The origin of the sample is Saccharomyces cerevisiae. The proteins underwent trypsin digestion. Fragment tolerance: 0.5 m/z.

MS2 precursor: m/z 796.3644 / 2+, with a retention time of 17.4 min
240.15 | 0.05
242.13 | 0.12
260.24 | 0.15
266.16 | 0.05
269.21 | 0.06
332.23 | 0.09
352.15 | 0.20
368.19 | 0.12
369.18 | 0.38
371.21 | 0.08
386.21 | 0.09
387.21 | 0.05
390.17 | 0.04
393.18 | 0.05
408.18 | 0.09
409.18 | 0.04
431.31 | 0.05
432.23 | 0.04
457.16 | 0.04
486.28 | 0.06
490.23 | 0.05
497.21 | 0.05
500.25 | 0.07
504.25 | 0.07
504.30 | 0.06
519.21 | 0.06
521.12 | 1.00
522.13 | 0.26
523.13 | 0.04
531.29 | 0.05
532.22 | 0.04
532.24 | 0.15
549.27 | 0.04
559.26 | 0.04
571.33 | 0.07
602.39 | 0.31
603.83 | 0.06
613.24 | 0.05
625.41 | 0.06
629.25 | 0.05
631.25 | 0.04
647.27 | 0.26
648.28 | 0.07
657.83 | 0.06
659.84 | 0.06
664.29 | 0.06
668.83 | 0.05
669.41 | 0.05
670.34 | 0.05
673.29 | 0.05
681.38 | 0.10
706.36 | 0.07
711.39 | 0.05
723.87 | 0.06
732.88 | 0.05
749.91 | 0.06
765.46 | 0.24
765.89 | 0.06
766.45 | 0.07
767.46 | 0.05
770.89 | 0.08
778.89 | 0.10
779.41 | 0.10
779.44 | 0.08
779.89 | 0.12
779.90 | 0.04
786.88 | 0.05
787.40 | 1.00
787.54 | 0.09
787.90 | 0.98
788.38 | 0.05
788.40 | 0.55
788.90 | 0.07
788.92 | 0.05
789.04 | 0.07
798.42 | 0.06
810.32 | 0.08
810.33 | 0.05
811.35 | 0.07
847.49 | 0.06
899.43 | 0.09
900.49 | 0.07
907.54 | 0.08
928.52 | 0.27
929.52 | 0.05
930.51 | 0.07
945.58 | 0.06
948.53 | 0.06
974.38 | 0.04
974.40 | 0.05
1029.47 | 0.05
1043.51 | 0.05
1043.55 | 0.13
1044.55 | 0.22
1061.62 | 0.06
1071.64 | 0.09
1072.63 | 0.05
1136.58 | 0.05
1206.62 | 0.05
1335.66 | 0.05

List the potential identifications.
QQEYDYYNDLLK (near certain, 99%)

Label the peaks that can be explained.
[(787.40, "p-H2O++"), (369.18, "b3-NH3"), (602.39, "y5"), (928.52, "y7"), (647.27, "b5-NH3"), (765.46, "y6"), (260.24, "y2"), (532.24, "b4-NH3"), (1043.55, "y8"), (242.13, "y2-H2O"), (368.19, "b3-H2O"), (386.21, "b3"), (810.32, "b6-NH3"), (648.28, "b5-NH3 iso1"), (664.29, "b5"), (531.29, "b4-H2O"), (929.52, "y7 iso1"), (240.15, "b2-NH3"), (1335.66, "y10"), (1206.62, "y9"), (549.27, "b4")]